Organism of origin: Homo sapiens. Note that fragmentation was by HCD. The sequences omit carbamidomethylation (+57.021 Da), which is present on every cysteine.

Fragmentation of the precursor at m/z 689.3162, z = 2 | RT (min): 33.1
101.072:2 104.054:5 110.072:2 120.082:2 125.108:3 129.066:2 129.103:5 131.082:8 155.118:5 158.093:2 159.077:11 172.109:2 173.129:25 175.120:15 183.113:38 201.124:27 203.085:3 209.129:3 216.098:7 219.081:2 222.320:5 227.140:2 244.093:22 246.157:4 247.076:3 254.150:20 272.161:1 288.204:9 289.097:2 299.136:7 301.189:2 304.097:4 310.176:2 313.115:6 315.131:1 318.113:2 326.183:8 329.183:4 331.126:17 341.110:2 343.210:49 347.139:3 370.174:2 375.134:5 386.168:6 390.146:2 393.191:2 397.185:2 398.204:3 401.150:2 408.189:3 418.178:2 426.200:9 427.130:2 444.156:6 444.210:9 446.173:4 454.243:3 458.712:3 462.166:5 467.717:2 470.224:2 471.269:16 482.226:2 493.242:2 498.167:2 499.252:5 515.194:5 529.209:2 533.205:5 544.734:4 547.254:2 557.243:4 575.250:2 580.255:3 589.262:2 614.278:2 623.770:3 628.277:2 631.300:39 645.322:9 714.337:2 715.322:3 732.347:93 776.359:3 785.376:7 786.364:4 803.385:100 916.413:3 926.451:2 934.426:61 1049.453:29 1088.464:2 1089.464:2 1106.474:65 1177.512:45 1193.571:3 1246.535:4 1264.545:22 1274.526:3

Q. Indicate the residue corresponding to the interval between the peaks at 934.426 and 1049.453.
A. The gap is 115.027, which matches aspartate (D), residue mass 115.027.

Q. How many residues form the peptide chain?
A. 13 residues in total.

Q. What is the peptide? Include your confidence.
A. LSAGDMATCQPAR, 99%

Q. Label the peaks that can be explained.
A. Q immonium = 101.072; M immonium = 104.054; int. AG = 129.066; int. SA-CO = 131.082; y1-NH3 = 158.093; int. SA = 159.077; a2 = 173.129; y1 = 175.120; b2-H2O = 183.113; b2 = 201.124; int. MA = 203.085; int. SAG = 216.098; int. DM-CO = 219.081; int. AGD = 244.093; y2 = 246.157; int. DM = 247.076; b3-H2O = 254.150; b3 = 272.161; int. CQ = 289.097; a4 = 301.189; int. GDM = 304.097; int. DMA = 318.113; y3-NH3 = 326.183; b4 = 329.183; int. SAGD = 331.126; y3 = 343.210; int. AGDM = 375.134; int. TCQ = 390.146; y7-H2O++ = 393.191; b5-H2O = 426.200; b5 = 444.210; y4-NH3 = 454.243; y8-H2O++ = 458.712; y8++ = 467.717; y4 = 471.269; y10-H2O++ = 544.734; a6 = 547.254; b6-H2O = 557.243; b6 = 575.250; y11-H2O++ = 580.255; y11++ = 589.262; y5-NH3 = 614.278; y12-H2O++ = 623.770; b7-H2O = 628.277; y5 = 631.300; y6-H2O = 714.337; y6-NH3 = 715.322; y6 = 732.347; y7-H2O = 785.376; y7-NH3 = 786.364; y7 = 803.385; y8-H2O = 916.413; y8 = 934.426; y9 = 1049.453; y10-H2O = 1088.464; y10-H2O 13C = 1089.464; y10 = 1106.474; y11 = 1177.512; y12-H2O = 1246.535; y12 = 1264.545